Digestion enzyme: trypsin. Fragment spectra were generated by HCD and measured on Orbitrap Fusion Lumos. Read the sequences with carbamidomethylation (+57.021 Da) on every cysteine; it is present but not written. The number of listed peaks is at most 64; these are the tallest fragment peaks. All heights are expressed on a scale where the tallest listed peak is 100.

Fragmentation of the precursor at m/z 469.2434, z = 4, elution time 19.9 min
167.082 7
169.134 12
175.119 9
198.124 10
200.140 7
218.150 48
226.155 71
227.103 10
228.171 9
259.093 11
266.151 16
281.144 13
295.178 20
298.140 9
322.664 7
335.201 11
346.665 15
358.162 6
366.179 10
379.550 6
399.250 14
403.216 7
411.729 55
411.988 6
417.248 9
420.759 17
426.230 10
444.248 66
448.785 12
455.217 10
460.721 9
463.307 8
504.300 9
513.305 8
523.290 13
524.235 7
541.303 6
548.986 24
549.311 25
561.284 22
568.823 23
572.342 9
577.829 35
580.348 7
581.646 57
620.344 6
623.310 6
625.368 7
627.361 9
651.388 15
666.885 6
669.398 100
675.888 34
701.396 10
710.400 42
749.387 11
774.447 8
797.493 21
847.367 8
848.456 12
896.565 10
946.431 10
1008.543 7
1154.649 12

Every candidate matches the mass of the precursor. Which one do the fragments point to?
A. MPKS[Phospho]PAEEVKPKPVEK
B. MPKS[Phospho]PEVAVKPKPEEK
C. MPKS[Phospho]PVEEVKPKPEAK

C, MPKS[Phospho]PVEEVKPKPEAK. Compare the matched b and y ions: 3 for A, 4 for B and 15 for C.

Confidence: 99%
Interpreted peaks: 218.150 [y2]; 444.248 [y4]; 572.342 [y5]; 669.398 [y6]; 335.201 [y6²⁺]; 797.493 [y7]; 399.250 [y7²⁺]; 896.565 [y8]; 448.785 [y8²⁺]; 513.305 [y9²⁺]; 1154.649 [y10]; 577.829 [y10²⁺]; 627.361 [y11²⁺]; 675.888 [y12²⁺]; 581.646 [y15³⁺]; 200.140 [y2-H2O]; 651.388 [y6-H2O]; 504.300 [y9-H2O²⁺]; 568.823 [y10-H2O²⁺]; 666.885 [y12-H2O²⁺]; 710.400 [y13-H3PO4²⁺]; 774.447 [y14-H3PO4²⁺]; 226.155 [PK internal]; 227.103 [PE internal]; 228.171 [VK internal]; 259.093 [EE internal]; 298.140 [PEA internal]; 358.162 [VEE internal]; 455.217 [PVEE internal]; 523.290 [PKPEA internal]